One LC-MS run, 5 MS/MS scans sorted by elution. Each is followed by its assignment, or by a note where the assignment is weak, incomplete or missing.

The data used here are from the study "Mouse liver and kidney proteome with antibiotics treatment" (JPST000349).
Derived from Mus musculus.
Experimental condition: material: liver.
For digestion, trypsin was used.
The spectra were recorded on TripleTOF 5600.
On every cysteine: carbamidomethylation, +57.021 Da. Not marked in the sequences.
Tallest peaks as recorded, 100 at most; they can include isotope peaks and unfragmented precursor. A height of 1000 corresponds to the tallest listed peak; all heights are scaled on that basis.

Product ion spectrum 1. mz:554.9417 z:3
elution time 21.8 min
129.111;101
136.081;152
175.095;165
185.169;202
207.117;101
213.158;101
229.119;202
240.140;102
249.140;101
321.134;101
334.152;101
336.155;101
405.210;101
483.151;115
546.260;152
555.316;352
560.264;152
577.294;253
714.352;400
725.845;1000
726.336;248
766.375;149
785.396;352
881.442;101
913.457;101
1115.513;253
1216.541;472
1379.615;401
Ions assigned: 213.158 = b2+; 229.119 = VE internal; 336.155 = AYT internal; 560.264 = y5-NH3+; 577.294 = y5+; 714.352 = y6+; 725.845 = y13++; 766.375 = y14-H2O++; 785.396 = y7+; 913.457 = y8+; 1115.513 = y10+; 1216.541 = y11+; 1379.615 = y12+
Proposed peptide: LVAYTSDQAHSSVER, high, 99%
Modifications: none
Monoisotopic mass: 1661.8009 Da
Precursor mass error: +1.4 ppm
Observed mass: 1661.803 Da
Residues whose order the peaks leave open: L1-V2, S6-D7, S11-R15

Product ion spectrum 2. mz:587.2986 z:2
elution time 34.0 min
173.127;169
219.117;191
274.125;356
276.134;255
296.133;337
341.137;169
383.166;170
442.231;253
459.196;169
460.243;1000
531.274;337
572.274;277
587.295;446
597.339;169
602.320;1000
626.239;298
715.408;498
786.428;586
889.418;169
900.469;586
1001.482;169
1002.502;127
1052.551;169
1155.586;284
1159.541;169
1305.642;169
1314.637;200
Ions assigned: 442.231 = y4-H2O+; 459.196 = b4+; 460.243 = y4+; 531.274 = y5+; 572.274 = b5+; 587.295 = parent++; 602.320 = y6+; 715.408 = y7+; 786.428 = y8+; 900.469 = y9+
Proposed peptide: SWNALAAPSEK, high, 99%
Modifications: none
Monoisotopic mass: 1172.5826 Da
Precursor mass error: +0.1 ppm
Observed mass: 1172.583 Da
Residues whose order the peaks leave open: S1-W2, P8-K11

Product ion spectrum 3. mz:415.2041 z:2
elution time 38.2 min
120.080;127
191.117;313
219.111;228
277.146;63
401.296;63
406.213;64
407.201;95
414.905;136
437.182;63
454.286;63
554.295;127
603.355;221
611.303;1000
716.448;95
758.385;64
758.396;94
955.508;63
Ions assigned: 120.080 = F immonium; 191.117 = a2+; 219.111 = b2+; 407.201 = y3+; 437.182 = GFMT internal; 611.303 = y5+
Proposed peptide: AFGFMTR, medium, 65%
Observed mass: 828.394 Da

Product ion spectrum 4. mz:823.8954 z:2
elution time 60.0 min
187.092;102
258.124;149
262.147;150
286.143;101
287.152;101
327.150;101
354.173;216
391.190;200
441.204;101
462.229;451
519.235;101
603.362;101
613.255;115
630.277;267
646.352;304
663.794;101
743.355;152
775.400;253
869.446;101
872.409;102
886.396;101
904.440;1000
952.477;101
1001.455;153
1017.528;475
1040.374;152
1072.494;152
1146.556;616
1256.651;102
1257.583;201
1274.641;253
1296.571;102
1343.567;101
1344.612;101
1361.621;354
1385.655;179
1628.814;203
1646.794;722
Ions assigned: 262.147 = y2+; 286.143 = b3+; 391.190 = y3+; 462.229 = y4+; 613.255 = b6-NH3+; 630.277 = b6+; 646.352 = y6+; 743.355 = b7+; 775.400 = y7+; 872.409 = b8+; 904.440 = y8+; 1001.455 = b9+; 1017.528 = y9+; 1072.494 = b10+; 1146.556 = y10+; 1257.583 = y11-NH3+; 1274.641 = y11+; 1344.612 = y12-NH3+; 1385.655 = b13+; 1646.794 = parent+
Proposed peptide: ADVSQELEEALAESR, high, 99%
Modifications: none
Monoisotopic mass: 1645.7795 Da
Precursor mass error: -2.0 ppm
Observed mass: 1645.776 Da
Residues whose order the peaks leave open: A1-V3, S14-R15

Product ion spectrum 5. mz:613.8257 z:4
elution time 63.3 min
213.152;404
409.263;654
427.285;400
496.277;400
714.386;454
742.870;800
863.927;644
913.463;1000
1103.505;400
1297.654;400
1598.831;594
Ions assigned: 496.277 = b5-H2O+; 742.870 = y12++; 863.927 = b15++; 913.463 = y15++
Proposed peptide: EAIVTLVELGDDWERTEVLHK, low, 60%
Observed mass: 2451.274 Da